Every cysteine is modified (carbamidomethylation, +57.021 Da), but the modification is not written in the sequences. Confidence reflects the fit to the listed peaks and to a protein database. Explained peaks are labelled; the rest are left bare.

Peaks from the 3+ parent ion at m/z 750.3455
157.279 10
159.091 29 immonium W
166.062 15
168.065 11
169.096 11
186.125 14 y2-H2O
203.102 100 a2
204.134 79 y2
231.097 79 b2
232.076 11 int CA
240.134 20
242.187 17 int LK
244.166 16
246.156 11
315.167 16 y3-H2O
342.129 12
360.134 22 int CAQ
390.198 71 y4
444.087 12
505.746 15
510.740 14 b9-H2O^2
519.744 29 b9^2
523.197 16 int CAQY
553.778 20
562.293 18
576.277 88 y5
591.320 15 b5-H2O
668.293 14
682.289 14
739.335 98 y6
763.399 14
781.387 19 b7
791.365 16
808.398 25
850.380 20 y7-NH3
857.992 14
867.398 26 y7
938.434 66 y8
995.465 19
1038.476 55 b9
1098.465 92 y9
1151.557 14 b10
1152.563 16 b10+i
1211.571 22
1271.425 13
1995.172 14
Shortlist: {"TELKHGDQEICAQYWGEGK": "99%"}
Precursor error: -3.2 ppm | Share of listed intensity explained: 75% | Protein's organism: Homo sapiens | Residues the ladder does not order: T1-E2, L3-D7, Q8-E9, G16-E17, G18-K19

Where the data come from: Organism: Homo sapiens. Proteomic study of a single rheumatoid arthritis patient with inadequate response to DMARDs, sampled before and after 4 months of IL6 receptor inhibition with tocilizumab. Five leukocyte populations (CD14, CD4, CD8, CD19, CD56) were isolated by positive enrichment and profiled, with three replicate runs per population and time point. The sample: clinical group: rheumatoid arthritis; material: CD4+ T cells; treatment: tocilizumab; time: 4 months; method: LC-MS/MS Q Exactive. The fragments were produced by HCD.